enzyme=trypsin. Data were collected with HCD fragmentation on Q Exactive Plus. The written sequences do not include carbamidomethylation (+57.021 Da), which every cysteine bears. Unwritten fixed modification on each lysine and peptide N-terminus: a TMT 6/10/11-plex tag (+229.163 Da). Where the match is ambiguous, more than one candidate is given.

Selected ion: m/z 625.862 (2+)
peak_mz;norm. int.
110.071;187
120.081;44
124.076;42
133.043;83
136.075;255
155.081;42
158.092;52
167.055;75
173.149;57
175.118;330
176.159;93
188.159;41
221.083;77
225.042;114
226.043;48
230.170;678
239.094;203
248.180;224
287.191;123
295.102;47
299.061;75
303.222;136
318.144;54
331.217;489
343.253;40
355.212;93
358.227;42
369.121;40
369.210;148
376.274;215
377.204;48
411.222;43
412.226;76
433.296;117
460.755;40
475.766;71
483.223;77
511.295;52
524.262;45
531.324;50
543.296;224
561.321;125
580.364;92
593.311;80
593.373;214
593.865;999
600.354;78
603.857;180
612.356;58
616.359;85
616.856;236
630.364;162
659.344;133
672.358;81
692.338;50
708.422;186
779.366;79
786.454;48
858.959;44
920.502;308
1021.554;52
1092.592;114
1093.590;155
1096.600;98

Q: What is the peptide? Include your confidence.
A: {"TPDQFGK": "firm, 99%"}

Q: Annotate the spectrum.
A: 120.081 F immonium, 230.170 tag ion, 303.222 a(1), 331.217 b(1), 376.274 y(1), 412.226 y(5)^2, 433.296 y(2), 460.755 y(6)^2, 543.296 b(3), 580.364 y(3), 616.856 p-H2O^2, 708.422 y(4), 920.502 y(6)

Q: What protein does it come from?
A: DUF112 domain-containing protein (E8L03_03260, A0ABX6NEI2), residues 293 to 299 (not unique: other genes encoding it, 1).

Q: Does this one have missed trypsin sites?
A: No missed sites.

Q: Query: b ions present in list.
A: b1 and b3.

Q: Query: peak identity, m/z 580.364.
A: The peak at m/z 580.364 belongs to y(3), i.e. the last 3 residues (FGK), charge 1+.